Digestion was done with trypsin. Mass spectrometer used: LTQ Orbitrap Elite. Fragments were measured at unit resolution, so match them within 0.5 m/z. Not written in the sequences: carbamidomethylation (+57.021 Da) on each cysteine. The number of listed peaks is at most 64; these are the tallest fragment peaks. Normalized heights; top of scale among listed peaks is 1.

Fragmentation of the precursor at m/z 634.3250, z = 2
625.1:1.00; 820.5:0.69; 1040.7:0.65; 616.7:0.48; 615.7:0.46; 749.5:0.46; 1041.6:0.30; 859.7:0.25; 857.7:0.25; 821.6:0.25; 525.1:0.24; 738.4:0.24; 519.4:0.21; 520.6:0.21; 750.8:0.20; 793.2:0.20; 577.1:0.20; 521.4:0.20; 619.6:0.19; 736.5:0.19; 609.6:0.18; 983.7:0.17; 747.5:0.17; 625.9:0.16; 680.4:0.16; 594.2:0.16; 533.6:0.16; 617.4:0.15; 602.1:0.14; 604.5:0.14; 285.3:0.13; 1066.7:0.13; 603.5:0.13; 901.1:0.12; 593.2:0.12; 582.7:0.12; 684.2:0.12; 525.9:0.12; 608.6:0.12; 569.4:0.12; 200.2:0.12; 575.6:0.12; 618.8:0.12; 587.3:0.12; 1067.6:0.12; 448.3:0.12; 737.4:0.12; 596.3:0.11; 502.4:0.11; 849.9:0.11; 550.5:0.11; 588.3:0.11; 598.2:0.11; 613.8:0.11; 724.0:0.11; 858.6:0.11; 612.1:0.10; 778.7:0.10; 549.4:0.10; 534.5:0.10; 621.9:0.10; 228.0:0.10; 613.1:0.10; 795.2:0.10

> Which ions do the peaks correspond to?
prec-H2O++ = 625.1, y7+ = 820.5, y9+ = 1040.7, y6+ = 749.5, y9+ isotope = 1041.6, y7+ isotope = 821.6, b5+ = 519.4, y4+ = 521.4, y8+ = 983.7, b7+ = 747.5, a6+ = 604.5, b3+ = 285.3, b4+ = 448.3

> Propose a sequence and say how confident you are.
NLGYALDFAQR (prob. 99%)

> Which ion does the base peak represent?
The peak at m/z 625.1 comes from prec-H2O++, that is, the whole peptide after loss of water.

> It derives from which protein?
Collagen alpha-3(VI) chain (COL6A3, A0A8D0XST9), residues 914 to 924 (not unique: other genes encoding it, 97).